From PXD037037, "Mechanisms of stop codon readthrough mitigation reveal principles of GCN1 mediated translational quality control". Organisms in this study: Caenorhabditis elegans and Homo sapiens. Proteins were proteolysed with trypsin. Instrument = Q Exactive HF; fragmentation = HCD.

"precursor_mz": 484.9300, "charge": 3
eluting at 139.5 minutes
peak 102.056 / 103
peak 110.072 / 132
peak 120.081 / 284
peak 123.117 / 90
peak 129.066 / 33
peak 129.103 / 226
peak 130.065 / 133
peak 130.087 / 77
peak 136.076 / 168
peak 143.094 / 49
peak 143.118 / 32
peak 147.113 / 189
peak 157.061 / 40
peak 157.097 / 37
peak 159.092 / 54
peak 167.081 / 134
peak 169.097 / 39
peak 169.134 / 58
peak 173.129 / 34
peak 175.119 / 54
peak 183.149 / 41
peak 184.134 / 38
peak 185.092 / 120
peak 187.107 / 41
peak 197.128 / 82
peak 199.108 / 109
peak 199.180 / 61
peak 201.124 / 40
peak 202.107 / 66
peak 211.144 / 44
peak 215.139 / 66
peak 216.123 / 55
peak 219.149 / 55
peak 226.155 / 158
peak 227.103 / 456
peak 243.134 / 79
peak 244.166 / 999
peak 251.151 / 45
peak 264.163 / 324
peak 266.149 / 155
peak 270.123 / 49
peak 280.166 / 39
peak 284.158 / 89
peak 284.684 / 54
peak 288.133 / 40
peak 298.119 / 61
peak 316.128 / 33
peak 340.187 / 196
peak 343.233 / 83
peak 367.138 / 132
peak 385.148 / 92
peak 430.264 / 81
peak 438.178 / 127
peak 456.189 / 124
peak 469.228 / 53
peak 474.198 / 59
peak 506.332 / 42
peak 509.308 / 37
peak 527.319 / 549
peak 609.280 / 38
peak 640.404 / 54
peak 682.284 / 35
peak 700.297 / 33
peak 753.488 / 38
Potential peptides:
1. EWSAPELLPSVPK, probability 99%
Molecular formula: C68H105N15O20; Calculated mass: 1451.7660 Da; Matched intensity: 73%; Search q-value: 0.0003; Measured neutral mass: 1451.768 Da
Fragment matches:
a_1	102.056
y_1-H2O	129.103
y_1-NH3	130.087
y_1	147.113
internal-PS-CO	157.097
Imm-W	159.092
internal-PS-H2O	167.081
internal-AP	169.097
internal-VP-CO	169.134
internal-LP-CO	183.149
internal-PS	185.092
internal-SV	187.107
internal-VP	197.128
internal-PE-CO	199.108
internal-LP	211.144
internal-EL-CO	215.139
y_2-H2O	226.155
internal-PE	227.103
internal-EL	243.134
y_2	244.166
y_5++	264.163
internal-PSV-H2O	266.149
internal-PSV	284.158
a_2	288.133
b_2-H2O	298.119
b_2	316.128
internal-PEL	340.187
y_3	343.233
b_3-H2O	385.148
y_4	430.264
b_4-H2O	456.189
b_4	474.198
y_5-H2O	509.308
y_5	527.319
y_6	640.404
b_6-H2O	682.284
b_6	700.297
y_7	753.488